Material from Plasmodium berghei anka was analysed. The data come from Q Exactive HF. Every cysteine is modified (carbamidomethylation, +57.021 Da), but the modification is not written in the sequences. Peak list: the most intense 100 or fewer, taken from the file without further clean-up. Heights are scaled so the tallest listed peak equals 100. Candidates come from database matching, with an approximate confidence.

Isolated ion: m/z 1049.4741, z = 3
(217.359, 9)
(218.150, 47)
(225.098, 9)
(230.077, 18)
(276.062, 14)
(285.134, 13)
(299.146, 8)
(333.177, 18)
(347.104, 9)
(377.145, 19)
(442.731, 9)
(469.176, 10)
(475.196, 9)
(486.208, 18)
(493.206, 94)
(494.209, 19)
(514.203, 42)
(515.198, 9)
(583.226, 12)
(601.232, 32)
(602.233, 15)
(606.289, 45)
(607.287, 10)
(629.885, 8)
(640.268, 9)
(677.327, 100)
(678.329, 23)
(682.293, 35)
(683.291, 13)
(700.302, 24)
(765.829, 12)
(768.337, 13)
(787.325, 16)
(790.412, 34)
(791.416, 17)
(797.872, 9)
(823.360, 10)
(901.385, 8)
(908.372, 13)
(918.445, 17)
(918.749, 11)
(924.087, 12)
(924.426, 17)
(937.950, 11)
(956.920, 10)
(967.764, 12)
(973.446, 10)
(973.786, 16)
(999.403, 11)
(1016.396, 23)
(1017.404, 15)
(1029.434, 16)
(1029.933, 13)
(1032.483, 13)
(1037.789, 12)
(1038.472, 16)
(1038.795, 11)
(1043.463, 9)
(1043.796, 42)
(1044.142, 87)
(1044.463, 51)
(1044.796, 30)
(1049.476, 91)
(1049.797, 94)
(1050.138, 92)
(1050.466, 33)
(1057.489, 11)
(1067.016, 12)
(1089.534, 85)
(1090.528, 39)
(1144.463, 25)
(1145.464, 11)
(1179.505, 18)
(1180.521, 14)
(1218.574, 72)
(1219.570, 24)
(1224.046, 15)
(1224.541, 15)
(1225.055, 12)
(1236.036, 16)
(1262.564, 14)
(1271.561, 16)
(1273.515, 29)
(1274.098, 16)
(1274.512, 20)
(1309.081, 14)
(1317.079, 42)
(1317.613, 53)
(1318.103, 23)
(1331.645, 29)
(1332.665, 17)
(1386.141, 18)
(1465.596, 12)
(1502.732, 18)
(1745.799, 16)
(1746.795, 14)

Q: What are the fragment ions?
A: 218.15 is y2 | 225.10 is int. HS | 230.08 is b2 | 276.06 is int. CD | 285.13 is int. FH | 333.18 is y3 | 347.10 is int. CDA | 377.15 is b3 | 475.20 is y4-H2O | 486.21 is a4 | 493.21 is y4 | 494.21 is y4 isotope | 514.20 is b4 | 515.20 is b4 isotope | 583.23 is b5-H2O | 601.23 is b5 | 602.23 is b5 isotope | 606.29 is y5 | 607.29 is y5 isotope | 677.33 is y6 | 678.33 is y6 isotope | 682.29 is b6-H2O | 683.29 is b6-H2O isotope | 700.30 is b6 | 765.83 is b13^2 | 787.33 is b7 | 790.41 is y7 | 791.42 is y7 isotope | 901.39 is b8 | 908.37 is b16^2 | 918.45 is y8 | 924.09 is y25^3 | 924.43 is y25^3 isotope | 999.40 is b9-NH3 | 1016.40 is b9 | 1017.40 is b9 isotope | 1029.43 is b18^2 | 1029.93 is b18^2 isotope | 1043.46 is prec-H2O^3 | 1043.80 is prec-NH3^3 | 1044.14 is prec-NH3^3 isotope | 1044.46 is prec-NH3^3 2nd isotope | 1044.80 is prec-NH3^3 3rd isotope | 1049.48 is prec^3 | 1049.80 is prec^3 isotope | 1050.14 is prec^3 2nd isotope | 1050.47 is prec^3 3rd isotope | 1057.49 is y19-NH3^2 | 1089.53 is y10 | 1090.53 is y10 isotope | 1144.46 is b10 | 1145.46 is b10 isotope | 1218.57 is y11 | 1219.57 is y11 isotope | 1224.05 is y22^2 | 1224.54 is y22^2 isotope | 1225.06 is y22^2 2nd isotope | 1262.56 is b23-NH3^2 | 1273.52 is b11 | 1274.51 is b11 isotope | 1317.08 is y24^2 | 1331.65 is y12 | 1332.67 is y12 isotope | 1502.73 is y14 | 1745.80 is y16 | 1746.80 is y16 isotope

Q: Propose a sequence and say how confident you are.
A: NDFHSVSNDQEKENGNLEGNQIAICDAK
Estimated probability: 99%
Could also be: none close